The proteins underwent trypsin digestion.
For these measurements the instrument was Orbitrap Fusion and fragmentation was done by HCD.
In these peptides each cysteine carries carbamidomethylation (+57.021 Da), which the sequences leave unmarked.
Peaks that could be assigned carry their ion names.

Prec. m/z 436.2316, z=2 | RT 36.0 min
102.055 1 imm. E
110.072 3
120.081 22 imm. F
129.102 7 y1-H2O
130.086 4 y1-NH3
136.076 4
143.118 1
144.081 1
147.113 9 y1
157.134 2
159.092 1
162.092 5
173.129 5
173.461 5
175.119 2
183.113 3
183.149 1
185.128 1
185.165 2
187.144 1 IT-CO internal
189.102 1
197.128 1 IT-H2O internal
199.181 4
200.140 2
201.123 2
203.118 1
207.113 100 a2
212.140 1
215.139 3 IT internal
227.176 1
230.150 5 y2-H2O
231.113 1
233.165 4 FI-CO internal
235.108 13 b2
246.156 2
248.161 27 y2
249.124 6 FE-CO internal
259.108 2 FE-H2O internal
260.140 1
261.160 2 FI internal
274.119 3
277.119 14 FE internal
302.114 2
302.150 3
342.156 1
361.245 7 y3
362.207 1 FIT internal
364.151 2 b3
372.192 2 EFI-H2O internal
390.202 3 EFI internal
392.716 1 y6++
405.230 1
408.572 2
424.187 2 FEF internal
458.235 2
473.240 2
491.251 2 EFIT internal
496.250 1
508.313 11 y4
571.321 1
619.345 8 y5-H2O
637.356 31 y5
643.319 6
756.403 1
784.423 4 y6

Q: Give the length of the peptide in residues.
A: The peptide has 7 residues.

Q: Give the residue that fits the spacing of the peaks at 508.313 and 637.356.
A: The gap comes to 129.043. The residue that fits is glutamate (E), residue mass 129.043.

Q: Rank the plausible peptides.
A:
1. SFEFITK	0.99

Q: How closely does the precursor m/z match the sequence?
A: Referenced to the computed m/z of 436.2316, the error is -0.1 ppm.